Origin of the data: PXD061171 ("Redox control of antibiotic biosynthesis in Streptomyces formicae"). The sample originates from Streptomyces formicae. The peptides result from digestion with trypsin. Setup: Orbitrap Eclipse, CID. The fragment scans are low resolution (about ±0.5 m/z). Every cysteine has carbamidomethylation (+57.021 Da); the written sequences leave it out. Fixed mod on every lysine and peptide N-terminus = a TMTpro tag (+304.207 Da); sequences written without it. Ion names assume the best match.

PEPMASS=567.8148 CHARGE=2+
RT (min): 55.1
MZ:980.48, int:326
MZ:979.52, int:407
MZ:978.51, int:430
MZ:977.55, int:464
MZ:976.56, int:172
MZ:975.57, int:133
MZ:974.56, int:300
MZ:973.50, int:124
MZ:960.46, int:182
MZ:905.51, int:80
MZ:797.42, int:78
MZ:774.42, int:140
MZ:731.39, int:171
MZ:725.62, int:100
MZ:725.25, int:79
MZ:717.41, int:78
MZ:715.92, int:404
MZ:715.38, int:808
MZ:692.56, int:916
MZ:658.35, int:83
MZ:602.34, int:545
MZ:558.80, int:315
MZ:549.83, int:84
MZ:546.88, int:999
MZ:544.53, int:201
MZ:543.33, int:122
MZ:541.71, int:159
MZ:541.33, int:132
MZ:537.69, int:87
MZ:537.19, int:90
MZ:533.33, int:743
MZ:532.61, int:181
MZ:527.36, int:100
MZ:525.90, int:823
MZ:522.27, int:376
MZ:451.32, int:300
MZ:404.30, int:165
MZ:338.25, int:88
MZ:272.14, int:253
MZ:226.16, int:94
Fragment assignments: y5 (602.34); y6 (731.39); b1 (404.30); b2 (533.33); b4 (717.41); b5 (774.42); b6 (960.46); p-H2O++ (558.80)
Putative IDs:
- VEPSGWR (confident)
Formula: C45[13C]7H80N12[15N]2O14
Theoretical neutral mass: 1133.6154 Da
Precursor mass error: -0.3 ppm
Explained intensity: 21%
Cleavages seen: 5 of 6
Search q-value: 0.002
Measured neutral mass: 1133.615 Da
Order not fixed by the main ion series: P3-S4